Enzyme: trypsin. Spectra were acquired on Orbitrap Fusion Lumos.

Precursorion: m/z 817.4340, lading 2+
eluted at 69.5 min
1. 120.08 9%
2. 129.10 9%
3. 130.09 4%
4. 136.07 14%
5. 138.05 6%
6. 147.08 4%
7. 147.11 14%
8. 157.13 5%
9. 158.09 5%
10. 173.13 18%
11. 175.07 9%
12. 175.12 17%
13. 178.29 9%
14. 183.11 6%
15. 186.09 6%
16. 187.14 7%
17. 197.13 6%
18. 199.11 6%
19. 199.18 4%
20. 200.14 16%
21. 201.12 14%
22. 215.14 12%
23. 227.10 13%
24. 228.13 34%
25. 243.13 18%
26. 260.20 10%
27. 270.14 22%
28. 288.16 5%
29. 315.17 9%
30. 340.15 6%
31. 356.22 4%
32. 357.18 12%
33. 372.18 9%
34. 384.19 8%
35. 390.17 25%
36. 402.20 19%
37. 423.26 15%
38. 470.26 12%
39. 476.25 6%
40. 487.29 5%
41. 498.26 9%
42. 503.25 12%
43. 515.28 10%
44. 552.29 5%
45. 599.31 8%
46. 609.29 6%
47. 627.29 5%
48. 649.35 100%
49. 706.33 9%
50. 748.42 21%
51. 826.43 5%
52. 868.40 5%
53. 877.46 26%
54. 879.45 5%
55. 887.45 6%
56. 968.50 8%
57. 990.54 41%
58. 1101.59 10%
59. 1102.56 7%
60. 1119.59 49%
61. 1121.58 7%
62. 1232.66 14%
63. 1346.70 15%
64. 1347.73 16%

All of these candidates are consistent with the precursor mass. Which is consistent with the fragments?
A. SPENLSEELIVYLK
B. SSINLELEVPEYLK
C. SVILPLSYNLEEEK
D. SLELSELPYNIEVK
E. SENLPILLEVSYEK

(B)
b and y ions with a match: 3 for A, 15 for B, 1 for C, 2 for D and 1 for E.

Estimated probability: 99%
Peak annotations: y_1 at 147.11, y_2 at 260.20, y_3 at 423.26, y_4 at 552.29, y_5 at 649.35, y_6 at 748.42, y_7 at 877.46, y_8 at 990.54, y_9 at 1119.59, y_10 at 1232.66, y_11 at 1346.70, b_2 at 175.07, b_3 at 288.16, b_4 at 402.20, b_5 at 515.28, y_1-H2O at 129.10, y_1-NH3 at 130.09, y_9-H2O at 1101.59, y_9-NH3 at 1102.56, b_3-H2O at 270.14, b_4-H2O at 384.19, b_5-NH3 at 498.26, b_6-NH3 at 627.29, a_2 at 147.08, a_5 at 487.29, SI-CO internal at 173.13, SI-H2O internal at 183.11, VP internal at 197.13, PE-CO internal at 199.11, IN-CO internal at 200.14, SI internal at 201.12, LE-CO internal at 215.14, PE internal at 227.10, IN internal at 228.13, LE internal at 243.13, SIN internal at 315.17, LEL internal at 356.22, NLE internal at 357.18, ELE internal at 372.18, PEY internal at 390.17, INLE internal at 470.26, PEYL internal at 503.25, immonium Y at 136.07